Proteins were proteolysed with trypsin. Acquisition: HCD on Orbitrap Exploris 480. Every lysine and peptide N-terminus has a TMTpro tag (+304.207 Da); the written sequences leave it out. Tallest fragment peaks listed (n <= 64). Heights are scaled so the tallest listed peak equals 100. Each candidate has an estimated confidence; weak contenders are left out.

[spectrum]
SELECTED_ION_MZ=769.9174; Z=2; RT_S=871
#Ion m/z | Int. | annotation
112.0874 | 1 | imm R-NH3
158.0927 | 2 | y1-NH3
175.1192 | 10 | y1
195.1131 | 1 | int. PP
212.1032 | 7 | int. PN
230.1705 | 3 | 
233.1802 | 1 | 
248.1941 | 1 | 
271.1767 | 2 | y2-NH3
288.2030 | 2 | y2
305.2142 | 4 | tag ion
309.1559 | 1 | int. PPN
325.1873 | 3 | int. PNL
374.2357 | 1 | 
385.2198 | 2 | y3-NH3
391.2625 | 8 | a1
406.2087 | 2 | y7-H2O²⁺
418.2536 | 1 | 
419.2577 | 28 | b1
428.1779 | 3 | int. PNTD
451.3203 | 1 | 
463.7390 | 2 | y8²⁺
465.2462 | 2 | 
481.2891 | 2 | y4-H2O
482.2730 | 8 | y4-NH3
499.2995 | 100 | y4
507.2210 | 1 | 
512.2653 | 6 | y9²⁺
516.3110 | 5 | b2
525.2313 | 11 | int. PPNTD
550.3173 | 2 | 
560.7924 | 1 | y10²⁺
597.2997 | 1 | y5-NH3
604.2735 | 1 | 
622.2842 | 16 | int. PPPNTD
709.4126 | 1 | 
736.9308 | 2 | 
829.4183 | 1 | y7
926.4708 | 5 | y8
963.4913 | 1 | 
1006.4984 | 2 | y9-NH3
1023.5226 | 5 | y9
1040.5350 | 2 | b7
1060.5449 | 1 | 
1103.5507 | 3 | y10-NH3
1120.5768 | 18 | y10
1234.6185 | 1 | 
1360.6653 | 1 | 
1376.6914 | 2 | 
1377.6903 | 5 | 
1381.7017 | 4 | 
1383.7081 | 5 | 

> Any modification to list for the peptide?
None.

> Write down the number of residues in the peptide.
Peptide length = 11 residues.

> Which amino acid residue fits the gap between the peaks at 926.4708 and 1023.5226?
The interval measures 97.0518 and matches proline (P), residue mass 97.0528.

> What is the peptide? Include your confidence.
#1 NPPPNTDPNLR: very strong, 99%

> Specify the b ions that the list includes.
b1, b2 and b7.

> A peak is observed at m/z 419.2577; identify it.
m/z 419.2577: b1, the first residue (N), charge 1+.

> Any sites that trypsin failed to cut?
No missed sites.